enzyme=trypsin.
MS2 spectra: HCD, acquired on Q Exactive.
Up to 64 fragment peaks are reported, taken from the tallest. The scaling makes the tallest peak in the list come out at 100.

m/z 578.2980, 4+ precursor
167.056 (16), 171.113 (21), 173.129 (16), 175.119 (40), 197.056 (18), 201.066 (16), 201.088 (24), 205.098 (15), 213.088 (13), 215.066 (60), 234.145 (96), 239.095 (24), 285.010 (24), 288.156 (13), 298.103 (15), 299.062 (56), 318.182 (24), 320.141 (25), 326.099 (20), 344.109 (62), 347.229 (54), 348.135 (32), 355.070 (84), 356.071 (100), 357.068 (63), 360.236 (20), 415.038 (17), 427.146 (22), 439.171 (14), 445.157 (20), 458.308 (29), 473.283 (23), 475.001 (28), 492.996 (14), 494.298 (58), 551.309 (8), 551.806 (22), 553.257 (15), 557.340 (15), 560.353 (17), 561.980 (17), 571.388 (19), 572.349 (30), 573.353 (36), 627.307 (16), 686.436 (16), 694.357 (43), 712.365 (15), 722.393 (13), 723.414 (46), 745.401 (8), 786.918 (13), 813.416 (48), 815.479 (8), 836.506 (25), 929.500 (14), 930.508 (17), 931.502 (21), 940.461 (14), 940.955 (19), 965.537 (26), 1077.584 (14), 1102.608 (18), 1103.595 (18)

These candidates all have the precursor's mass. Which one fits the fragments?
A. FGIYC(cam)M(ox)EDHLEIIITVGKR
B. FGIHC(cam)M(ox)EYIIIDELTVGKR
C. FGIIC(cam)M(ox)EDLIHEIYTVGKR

C - FGIIC(cam)M(ox)EDLIHEIYTVGKR. Matched fragment ions of the b and y series: 5 for A, 6 for B and 14 for C.

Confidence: 99%
Peak assignments: 175.119: y1 | 205.098: b2 | 318.182: b3 | 360.236: y3 | 551.806: y9++ | 560.353: y5 | 627.307: y15+++ | 722.393: y12++ | 723.414: y6 | 786.918: y13++ | 836.506: y7 | 940.461: y15++ | 940.955: y15++ M+1 | 965.537: y8 | 1102.608: y9